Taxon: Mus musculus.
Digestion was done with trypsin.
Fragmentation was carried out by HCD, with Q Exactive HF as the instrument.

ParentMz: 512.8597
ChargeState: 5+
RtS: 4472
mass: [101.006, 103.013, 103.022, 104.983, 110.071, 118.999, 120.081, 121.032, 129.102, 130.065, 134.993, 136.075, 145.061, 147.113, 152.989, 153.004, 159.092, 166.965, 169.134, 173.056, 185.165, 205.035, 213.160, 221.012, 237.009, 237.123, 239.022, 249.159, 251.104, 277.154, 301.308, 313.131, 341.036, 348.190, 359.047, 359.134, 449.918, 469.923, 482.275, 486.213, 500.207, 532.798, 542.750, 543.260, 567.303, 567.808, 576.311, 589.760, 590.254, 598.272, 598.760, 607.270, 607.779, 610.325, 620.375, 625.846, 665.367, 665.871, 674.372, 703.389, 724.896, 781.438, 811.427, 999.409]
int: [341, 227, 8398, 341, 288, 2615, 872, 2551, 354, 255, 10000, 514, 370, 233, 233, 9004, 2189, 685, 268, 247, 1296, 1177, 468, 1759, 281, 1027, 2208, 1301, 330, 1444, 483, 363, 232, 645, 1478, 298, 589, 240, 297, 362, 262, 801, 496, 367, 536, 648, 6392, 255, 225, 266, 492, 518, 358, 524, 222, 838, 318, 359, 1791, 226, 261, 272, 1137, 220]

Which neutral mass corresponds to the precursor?
That works out to 2559.262 Da: (m/z − 1.00728) × 5.

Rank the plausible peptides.
DGWNQNHFITPVSTLERDRFK
Probability correct: 99%

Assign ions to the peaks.
147.113: y1, 482.275: y7^2+, 532.798: y8^2+, 576.311: y9^2+, 625.846: y10^2+, 674.372: y11^2+, 449.918: y11^3+, 724.896: y12^2+, 781.438: y13^2+, 173.056: b2, 359.134: b3, 999.409: b8, 500.207: b8^2+, 607.270: b10^2+, 129.102: y1-H2O, 277.154: y2-NH3, 567.303: y9-H2O^2+, 665.367: y11-H2O^2+, 598.272: b10-H2O^2+, 598.760: b10-NH3^2+, 145.061: a2, 486.213: internal GWNQ, 110.071: imm H, 120.081: imm F, 159.092: imm W, 567.808: y9-H2O^2+ isotope, 665.871: y11-H2O^2+ isotope

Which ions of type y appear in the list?
y1, y7, y8, y9, y10, y11, y12 and y13.

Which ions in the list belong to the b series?
b2, b3, b8 and b10.